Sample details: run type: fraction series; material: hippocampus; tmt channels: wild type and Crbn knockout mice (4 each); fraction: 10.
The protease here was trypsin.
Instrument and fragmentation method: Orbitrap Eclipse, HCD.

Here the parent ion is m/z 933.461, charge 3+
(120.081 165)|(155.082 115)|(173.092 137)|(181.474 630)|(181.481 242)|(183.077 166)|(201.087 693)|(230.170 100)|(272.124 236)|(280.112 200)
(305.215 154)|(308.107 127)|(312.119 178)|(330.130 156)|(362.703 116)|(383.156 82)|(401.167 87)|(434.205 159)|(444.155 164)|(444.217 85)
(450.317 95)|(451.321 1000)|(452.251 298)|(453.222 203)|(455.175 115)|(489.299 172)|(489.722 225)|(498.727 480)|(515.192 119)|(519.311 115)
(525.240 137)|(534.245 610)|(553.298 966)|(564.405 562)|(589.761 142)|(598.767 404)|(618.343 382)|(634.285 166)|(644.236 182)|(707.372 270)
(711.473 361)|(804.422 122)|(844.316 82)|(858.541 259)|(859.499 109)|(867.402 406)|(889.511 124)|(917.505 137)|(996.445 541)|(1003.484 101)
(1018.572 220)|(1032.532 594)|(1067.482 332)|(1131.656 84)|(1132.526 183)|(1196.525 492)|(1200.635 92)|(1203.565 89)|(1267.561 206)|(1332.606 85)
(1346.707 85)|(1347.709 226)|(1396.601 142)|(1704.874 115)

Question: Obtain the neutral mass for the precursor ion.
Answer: That works out to 2797.361 Da: (m/z − 1.00728) × 3.

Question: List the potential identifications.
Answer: (+304.21)-M(+15.99)TPGC(+57.02)EAEAEAEALC(+57.02)FFIK(+304.21) (very strong)

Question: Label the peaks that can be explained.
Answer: 451.321: y1, 553.298: b2, 564.405: y2, 996.445: b6, 1196.525: b8, 867.402: b5, 711.473: y3, 1067.482: b7, 452.251: b1, 707.372: b4, 858.541: y4, 272.124: internal AEA, 1018.572: y5, 1267.561: b9, 1132.526: b8-CH4SO, 644.236: internal PGC(+57.02)EAE, 312.119: internal EAE-H2O, 489.299: b2-CH4SO, 120.081: immonium F, 444.155: internal PGC(+57.02)E, 330.130: internal EAE, 305.215: whole tag, 1396.601: b10, 515.192: internal PGC(+57.02)EA, 455.175: internal C(+57.02)FF, 1003.484: b7-CH4SO, 1203.565: b9-CH4SO, 401.167: internal EAEA, 1332.606: b10-CH4SO, 1131.656: y6

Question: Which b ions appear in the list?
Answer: b1, b2, b4, b5, b6, b7, b8, b9 and b10.

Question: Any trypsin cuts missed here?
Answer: No.

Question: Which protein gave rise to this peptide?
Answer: Fatty acid synthase (Fasn, P19096, Mus musculus), residues 2348 to 2366.